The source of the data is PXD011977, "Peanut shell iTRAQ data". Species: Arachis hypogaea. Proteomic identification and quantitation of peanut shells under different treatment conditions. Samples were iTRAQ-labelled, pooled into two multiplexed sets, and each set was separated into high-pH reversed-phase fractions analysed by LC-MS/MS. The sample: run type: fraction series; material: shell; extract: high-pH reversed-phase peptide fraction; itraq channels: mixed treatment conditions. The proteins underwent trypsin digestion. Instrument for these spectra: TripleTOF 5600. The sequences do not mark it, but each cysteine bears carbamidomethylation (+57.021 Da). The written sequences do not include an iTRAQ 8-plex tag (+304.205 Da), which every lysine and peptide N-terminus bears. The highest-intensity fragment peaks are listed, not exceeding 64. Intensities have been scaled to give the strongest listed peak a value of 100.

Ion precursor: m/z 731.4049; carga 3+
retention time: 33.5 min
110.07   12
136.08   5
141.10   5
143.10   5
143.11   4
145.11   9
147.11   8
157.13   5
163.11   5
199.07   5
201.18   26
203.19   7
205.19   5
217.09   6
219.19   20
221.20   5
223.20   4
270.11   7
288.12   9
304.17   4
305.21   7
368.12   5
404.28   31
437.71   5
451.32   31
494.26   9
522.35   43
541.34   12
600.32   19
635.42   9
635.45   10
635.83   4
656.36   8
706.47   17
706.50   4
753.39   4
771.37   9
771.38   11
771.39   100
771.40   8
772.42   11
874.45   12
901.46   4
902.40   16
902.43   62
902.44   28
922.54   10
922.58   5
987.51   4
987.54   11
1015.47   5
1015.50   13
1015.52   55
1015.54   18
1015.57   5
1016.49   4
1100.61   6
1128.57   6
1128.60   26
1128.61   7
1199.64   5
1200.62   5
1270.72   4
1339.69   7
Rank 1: VHDDMLLAASEALAK
How sure: almost certain, 99%
Formula: C82[13C]14H162N24[15N]2O29S
Calculated mass: 2191.2132 Da
Precursor mass error: -9.3 ppm
Bond coverage: 12 of 14
Residues whose order the peaks leave open: S10-E11, A12-L13
Assignments: 110.07 (immonium H); 288.12 (ASE internal); 404.28 (b1); 451.32 (y1); 522.35 (y2); 541.34 (b2); 600.32 (b8^2); 656.36 (b3); 706.47 (y4); 753.39 (b4-H2O); 771.39 (b4); 902.43 (b5); 922.54 (y6); 987.51 (a6); 1015.52 (b6); 1100.61 (a7); 1128.60 (b7); 1199.64 (b8); 1339.69 (b10-H2O)